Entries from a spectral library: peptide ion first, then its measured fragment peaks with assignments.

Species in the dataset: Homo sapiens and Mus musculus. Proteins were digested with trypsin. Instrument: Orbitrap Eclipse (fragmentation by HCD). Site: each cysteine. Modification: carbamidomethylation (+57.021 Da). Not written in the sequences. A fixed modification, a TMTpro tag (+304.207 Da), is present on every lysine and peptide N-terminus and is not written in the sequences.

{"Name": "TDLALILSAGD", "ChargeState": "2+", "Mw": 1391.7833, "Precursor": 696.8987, "peak_list": {"120.081": 3,"159.076": [4, "int. SA"],"175.119": 2,"181.475": 19,"181.482": 2,"183.113": [3, "int. LS-H2O"],"191.066": [9, "y2"],"199.180": [4, "int. LI-CO"],"201.123": [2, "int. LS"],"216.098": [1, "int. SAG"],"227.175": [2, "int. LI"],"229.155": 2,"233.180": 2,"254.150": 2,"262.103": [3, "y3"],"296.197": 5,"305.215": [2, "cleaved tag"],"317.690": 1,"323.225": 1,"331.125": [1, "y4-H2O"],"348.256": 2,"349.135": [2, "y4"],"353.209": 5,"357.217": 1,"371.214": 2,"376.288": 1,"406.262": [3, "b1"],"409.751": 3,"418.299": 2,"428.236": 2,"451.320": 3,"484.250": 2,"508.342": 1,"521.289": [18, "b2"],"604.362": 5,"606.377": [2, "a3"],"634.373": [22, "b3"],"677.415": [5, "a4"],"687.400": [1, "b4-H2O"],"704.408": 1,"705.410": [100, "b4"],"740.356": 1,"741.425": 1,"772.452": 1,"790.499": [8, "a5"],"800.482": [1, "b5-H2O"],"817.490": 2,"818.494": [85, "b5"],"931.577": [11, "b6"]}}
Reliability: 0.99